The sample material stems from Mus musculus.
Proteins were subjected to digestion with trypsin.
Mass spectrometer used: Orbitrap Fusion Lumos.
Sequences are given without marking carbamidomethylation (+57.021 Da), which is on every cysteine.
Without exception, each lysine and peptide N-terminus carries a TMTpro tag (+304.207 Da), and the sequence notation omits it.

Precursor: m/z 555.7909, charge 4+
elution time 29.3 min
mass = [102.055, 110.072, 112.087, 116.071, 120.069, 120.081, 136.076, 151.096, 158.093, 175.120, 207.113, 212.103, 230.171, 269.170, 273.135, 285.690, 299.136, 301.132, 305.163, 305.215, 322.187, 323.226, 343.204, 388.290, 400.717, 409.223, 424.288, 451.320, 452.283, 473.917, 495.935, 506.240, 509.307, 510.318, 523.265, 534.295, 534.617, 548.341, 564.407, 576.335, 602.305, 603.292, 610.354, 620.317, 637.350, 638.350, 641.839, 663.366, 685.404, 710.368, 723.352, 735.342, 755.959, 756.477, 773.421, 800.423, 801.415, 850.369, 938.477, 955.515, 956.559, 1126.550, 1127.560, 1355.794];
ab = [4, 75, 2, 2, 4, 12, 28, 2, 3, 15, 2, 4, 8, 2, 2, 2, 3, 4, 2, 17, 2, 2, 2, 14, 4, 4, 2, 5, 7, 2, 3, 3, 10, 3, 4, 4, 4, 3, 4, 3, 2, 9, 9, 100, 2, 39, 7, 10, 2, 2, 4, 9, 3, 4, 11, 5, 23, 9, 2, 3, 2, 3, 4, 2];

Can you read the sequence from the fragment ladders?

A neutral mass of 2219.134 Da follows from the precursor at m/z 555.7909 with charge 4+.

y ions: C-terminus first, starting mass water plus a proton (19.018):
y1 175.120: +156.102 = R
y2 322.187: +147.067 = F
y3 409.223: +87.036 = S
y4 523.265: +114.042 = N
y5 620.317: +97.052 = P
y6 735.342: +115.025 = D
y7 850.369: +115.027 = D
Remaining mass between the last y ion and MH+: 1369.77 = a gap, not read here

Starting from a proton (1.007), the b series reads from the N-terminus:
b1 452.283: +451.276 = F with the terminal +304.21
b2 509.307: +57.024 = G
b3 638.350: +129.043 = E
b4 801.415: +163.065 = Y
b5 938.477: +137.062 = H

From b 938.477, y 850.369 and the neutral mass: 432.30 = K(+304.21)

Peptide: FGEYHKDDPNSFR | calculated mass: 2219.126 Da.

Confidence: firm
Peaks accounted for:
- y1, 175.12
- y2, 322.19
- y3, 409.22
- y4, 523.27
- y5, 620.32
- y6, 735.34
- y7, 850.37
- y8++, 641.84
- y9++, 710.37
- y9+++, 473.92
- b1, 452.28
- b2, 509.31
- b3, 638.35
- b4, 801.42
- b5, 938.48
- b7+++, 495.94
- y1-NH3, 158.09
- y2-NH3, 305.16
- y4-NH3, 506.24
- y5-H2O, 602.31
- y5-NH3, 603.29
- a1, 424.29
- a3, 610.35
- a4, 773.42
- internal PN, 212.10
- internal YH-CO, 273.14
- internal PNS, 299.14
- internal YH, 301.13
- internal KD, 548.34
- internal KDD, 663.37
- internal HKDD, 800.42
- Imm-E, 102.06
- Imm-H, 110.07
- Imm-R-NH3, 112.09
- Imm-F, 120.08
- Imm-Y, 136.08
- intact tag, 305.22